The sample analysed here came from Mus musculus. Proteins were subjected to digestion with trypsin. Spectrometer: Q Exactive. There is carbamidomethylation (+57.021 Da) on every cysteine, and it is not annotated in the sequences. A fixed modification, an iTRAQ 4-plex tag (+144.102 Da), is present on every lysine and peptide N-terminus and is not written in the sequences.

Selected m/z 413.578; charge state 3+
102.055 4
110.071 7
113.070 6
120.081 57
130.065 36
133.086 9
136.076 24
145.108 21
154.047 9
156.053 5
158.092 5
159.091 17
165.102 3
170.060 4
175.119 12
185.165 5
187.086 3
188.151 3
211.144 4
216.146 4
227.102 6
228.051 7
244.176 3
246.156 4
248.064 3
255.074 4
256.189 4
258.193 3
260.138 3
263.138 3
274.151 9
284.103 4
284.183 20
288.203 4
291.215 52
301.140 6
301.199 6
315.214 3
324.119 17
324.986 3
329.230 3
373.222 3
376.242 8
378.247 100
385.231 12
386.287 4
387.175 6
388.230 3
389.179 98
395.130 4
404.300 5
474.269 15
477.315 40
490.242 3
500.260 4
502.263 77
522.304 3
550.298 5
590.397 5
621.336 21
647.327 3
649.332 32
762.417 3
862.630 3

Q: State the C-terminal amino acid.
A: K, lysine.

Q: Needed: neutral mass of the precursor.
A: 1237.712 Da, which is the difference m/z − 1.00728 multiplied by 3.

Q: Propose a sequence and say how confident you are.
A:
* EDLFIVSK	very high, 99%

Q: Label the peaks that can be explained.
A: 291.215 = y1 | 378.247 = y2 | 477.315 = y3 | 590.397 = y4 | 274.151 = b1 | 389.179 = b2 | 502.263 = b3 | 649.332 = b4 | 762.417 = b5 | 246.156 = a1 | 474.269 = a3 | 621.336 = a4 | 102.055 = imm E | 120.081 = imm F | 145.108 = intact tag